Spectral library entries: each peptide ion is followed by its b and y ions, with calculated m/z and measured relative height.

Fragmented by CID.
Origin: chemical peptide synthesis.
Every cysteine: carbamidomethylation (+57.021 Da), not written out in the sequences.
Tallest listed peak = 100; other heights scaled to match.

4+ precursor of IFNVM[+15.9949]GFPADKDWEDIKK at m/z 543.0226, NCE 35
261.160 4 b2
375.203 2 b3
388.292 1 y3
409.724 3 y6++
448.898 28 y11+++
474.271 3 b4
497.921 1 y12+++
503.319 1 y4
516.928 2 y13+++
565.940 4 y14+++
598.963 5 y15+++
621.307 7 b5
624.317 4 y10++
636.977 56 y16+++
672.843 100 y11++
676.321 1 b12++
678.328 25 b6
686.000 24 y17+++
746.378 1 y12++
774.888 11 y13++
825.396 4 b7
848.406 6 y14++

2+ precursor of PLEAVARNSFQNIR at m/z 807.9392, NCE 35
288.203 3 y2
340.187 11 b3
402.246 4 y3
411.224 16 b4
510.292 7 b5
517.778 2 y8++
530.305 5 y4
543.291 2 b10++
553.297 4 y9++
581.329 5 b6
602.831 3 y10++
607.320 5 b11++
638.349 100 y11++
664.341 11 b12++
677.373 11 y5
702.871 7 y12++
720.883 9 b13++
737.430 12 b7
759.413 3 y13++
764.405 23 y6
851.473 6 b8
878.448 31 y7
938.505 6 b9
1034.549 1 y8
1085.574 12 b10
1105.586 2 y9
1213.632 13 b11
1327.675 12 b12
1440.759 17 b13

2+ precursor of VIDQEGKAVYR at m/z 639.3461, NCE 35
213.160 5 b2
328.187 6 b3
338.182 15 y2
347.206 1 y6++
411.727 3 y7++
437.251 13 y3
456.245 4 b4
475.756 16 y8++
508.288 39 y4
533.270 100 y9++
552.290 2 b10++
585.288 11 b5
589.812 39 y10++
693.404 54 y6
770.404 5 b7
822.447 26 y7
841.441 5 b8
940.510 7 b9
950.505 13 y8
1065.532 35 y9
1103.573 8 b10

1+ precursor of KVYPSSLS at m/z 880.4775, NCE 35
306.166 1 y3
391.234 10 b3
393.198 2 y4
488.287 2 b4
490.251 84 y5
575.319 5 b5
653.314 77 y6
662.351 16 b6
752.383 4 y7
775.435 100 b7

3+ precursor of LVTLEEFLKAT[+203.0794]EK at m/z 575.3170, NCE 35
213.160 10 b2
314.207 1 b3
584.808 1 y8++
649.330 4 y9++
705.872 6 y10++
756.396 100 y11++
805.930 3 y12++

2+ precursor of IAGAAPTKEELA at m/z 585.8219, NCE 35
185.128 3 b2
203.139 5 y2
242.150 5 b3
313.187 10 b4
355.713 3 b8++
384.224 39 b5
394.213 3 y7++
420.235 2 b9++
429.732 1 y8++
461.224 4 y4
481.277 3 b6
484.756 40 b10++
493.761 3 y10++
529.280 6 y11++
541.298 100 b11++
690.367 1 y6
710.420 3 b8
787.420 88 y7
839.462 4 b9
858.457 26 y8
929.494 1 y9
968.505 51 b10
986.515 15 y10
1057.552 2 y11
1081.589 2 b11